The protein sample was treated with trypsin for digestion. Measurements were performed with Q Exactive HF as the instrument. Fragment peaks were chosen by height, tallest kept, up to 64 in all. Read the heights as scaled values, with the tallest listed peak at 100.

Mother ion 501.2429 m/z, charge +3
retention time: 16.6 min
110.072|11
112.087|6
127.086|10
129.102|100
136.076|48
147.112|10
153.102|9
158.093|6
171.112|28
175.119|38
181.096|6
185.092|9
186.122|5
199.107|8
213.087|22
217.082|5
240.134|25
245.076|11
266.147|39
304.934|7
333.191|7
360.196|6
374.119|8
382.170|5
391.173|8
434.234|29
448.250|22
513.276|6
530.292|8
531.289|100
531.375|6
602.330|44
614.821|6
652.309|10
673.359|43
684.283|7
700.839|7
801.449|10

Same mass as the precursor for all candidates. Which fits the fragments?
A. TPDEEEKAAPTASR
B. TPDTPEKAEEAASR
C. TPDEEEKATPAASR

It is A, TPDEEEKAAPTASR. Count of matched b and y ions: 11 for A, 5 for B and 8 for C.

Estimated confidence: 99%
Fragment matches:
y5: 531.289
y6: 602.330
y7: 673.359
y5++: 266.147
y1: 175.119
y4: 434.234
a2: 171.112
internal AAP: 240.134
internal PD: 213.087
internal DE: 245.076
y12++: 652.309
y8: 801.449
internal PD-CO: 185.092
internal DEE: 374.119
b2: 199.107
y3: 333.191
y13++: 700.839
y5-H2O: 513.276
immonium R-NH3: 112.087
y1-NH3: 158.093
b2-H2O: 181.096
internal DE-CO: 217.082